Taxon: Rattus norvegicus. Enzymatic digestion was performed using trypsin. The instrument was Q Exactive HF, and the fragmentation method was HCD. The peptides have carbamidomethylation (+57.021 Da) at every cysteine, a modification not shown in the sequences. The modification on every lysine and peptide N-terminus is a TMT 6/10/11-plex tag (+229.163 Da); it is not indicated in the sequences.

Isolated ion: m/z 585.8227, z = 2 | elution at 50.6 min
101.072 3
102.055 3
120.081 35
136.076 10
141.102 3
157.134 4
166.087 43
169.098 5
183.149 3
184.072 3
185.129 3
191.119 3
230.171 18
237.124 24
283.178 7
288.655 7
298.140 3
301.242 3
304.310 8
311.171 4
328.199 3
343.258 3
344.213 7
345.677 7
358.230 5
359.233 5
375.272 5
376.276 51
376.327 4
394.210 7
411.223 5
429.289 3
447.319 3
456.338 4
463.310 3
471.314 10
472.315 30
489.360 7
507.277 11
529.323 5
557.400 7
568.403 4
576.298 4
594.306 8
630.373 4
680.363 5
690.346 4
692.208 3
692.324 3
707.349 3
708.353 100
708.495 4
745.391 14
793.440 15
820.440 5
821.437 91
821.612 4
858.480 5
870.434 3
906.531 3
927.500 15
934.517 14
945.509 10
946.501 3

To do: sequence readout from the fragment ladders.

The precursor sits at m/z 585.8227 with charge 2+, so the neutral mass is 1169.631 Da.

b ions read from the N-terminal end; the starting point is a proton (1.007):
b1 344.213: +343.206 = N with the terminal +229.16
b2 507.277: +163.064 = Y
b3 594.306: +87.029 = S
b4 708.353: +114.047 = N
b5 821.437: +113.084 = L/I
b6 934.517: +113.080 = L/I
From the last b ion up to MH+ less water: 218.11 = a gap, perhaps A + F

Partial sequence: NYSNLL[218.11]. L stands for leucine or isoleucine, which have the same mass.

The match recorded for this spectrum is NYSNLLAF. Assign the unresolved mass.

AF weighs 218.106, for the gap of 218.11.
Whole peptide: calculated 1169.628 Da, measured 1169.631.

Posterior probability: 99%
Matched peaks:
- 120.081: imm F
- 136.076: imm Y
- 157.134: LA-CO internal
- 166.087: y1
- 185.129: LA internal
- 230.171: cleaved tag
- 237.124: y2
- 344.213: b1
- 507.277: b2
- 576.298: b3-H2O
- 594.306: b3
- 690.346: b4-H2O
- 708.353: b4
- 793.440: a5
- 821.437: b5
- 906.531: a6
- 934.517: b6